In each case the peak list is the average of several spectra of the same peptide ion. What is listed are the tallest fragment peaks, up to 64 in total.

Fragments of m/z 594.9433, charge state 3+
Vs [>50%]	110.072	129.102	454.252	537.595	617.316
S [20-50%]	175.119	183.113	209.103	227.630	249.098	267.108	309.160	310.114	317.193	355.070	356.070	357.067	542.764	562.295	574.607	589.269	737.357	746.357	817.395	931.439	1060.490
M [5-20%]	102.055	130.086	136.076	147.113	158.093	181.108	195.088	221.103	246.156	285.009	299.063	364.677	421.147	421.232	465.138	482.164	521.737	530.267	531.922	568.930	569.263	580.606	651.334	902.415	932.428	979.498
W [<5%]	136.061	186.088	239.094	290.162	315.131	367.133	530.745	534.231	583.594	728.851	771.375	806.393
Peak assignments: 102.055 -> Imm-E | 110.072 -> Imm-H | 136.076 -> Imm-Y | 158.093 -> y1-17 | 175.119 -> y1 | 181.108 -> HA-28 internal | 186.088 -> NA internal | 195.088 -> HG internal | 209.103 -> HA internal | 227.630 -> y4(2+) | 246.156 -> y2 | 309.160 -> y5(2+) | 310.114 -> b2 | 315.131 -> ENA internal | 317.193 -> y3 | 364.677 -> y6-18(2+) | 367.133 -> b3 | 454.252 -> y4 | 482.164 -> b4 | 521.737 -> y9-18(2+) | 530.745 -> y9(2+) | 537.595 -> y14(3+) | 589.269 -> precursor-17(3+) | 617.316 -> y5 | 651.334 -> y11(2+) | 728.851 -> y13-17(2+) | 737.357 -> y13(2+) | 746.357 -> y6 | 817.395 -> y7 | 931.439 -> y8 | 932.428 -> y8 iso1 | 1060.490 -> y9
Likeliest peptide: [Carbamyl]-EHGDLKENAEYHAAR
How sure: near certain, 99%
PTMs: carbamylation on the N-terminus
Monoisotopic mass: 1781.8081 Da
Intensity explained: 60%
From protein: Transcription elongation factor GreA (greA, P0A6W5)
Position in protein: 38-52
Residues whose order the peaks leave open: L5-K6

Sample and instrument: Biological source: Escherichia coli. Peptide fragmentation: HCD.